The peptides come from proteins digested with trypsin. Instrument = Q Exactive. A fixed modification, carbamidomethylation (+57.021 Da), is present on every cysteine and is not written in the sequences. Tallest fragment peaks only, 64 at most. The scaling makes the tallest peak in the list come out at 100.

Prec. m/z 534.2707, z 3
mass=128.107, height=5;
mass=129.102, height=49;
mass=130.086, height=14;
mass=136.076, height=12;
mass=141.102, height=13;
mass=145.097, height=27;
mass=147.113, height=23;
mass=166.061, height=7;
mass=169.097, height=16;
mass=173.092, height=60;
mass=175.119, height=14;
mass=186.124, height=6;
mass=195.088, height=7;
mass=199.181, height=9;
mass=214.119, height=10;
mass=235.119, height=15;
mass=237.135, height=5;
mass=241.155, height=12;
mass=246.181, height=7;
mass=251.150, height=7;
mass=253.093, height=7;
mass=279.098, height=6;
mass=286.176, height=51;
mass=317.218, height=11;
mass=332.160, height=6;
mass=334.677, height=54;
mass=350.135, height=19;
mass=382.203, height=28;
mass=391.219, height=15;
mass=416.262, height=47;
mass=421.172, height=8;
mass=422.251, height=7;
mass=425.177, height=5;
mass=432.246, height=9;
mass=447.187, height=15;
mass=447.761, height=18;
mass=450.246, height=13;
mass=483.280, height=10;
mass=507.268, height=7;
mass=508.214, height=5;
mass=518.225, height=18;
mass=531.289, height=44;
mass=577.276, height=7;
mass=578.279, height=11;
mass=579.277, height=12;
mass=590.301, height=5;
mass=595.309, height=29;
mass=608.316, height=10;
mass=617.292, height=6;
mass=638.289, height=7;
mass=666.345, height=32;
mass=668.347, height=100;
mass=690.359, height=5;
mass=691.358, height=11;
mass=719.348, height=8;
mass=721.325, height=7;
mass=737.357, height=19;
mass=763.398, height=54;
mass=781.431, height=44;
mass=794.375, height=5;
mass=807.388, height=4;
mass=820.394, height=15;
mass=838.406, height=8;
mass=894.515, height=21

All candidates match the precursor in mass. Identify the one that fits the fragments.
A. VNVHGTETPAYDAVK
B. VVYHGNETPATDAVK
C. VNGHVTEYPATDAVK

Select A (VNVHGTETPAYDAVK). b and y ions matched: 14 for A, 4 for B and 8 for C.

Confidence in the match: 0.99
Fragment matches:
y1-H2O+ 129.102
y1-NH3+ 130.086
imm. Y 136.076
y1+ 147.113
a2+ 186.124
b2+ 214.119
y2+ 246.181
y3+ 317.218
internal-PAY 332.160
internal-AYD 350.135
y7++ 382.203
internal-AYDA 421.172
a4+ 422.251
internal-HGTE 425.177
y4+ 432.246
internal-PAYD 447.187
b4+ 450.246
b5+ 507.268
internal-PAYDA 518.225
y5-NH3+ 578.279
b6-H2O+ 590.301
y5+ 595.309
b6+ 608.316
internal-PAYDAV 617.292
y6+ 666.345
b7-H2O+ 719.348
b7+ 737.357
y7+ 763.398
b8-H2O+ 820.394
b8+ 838.406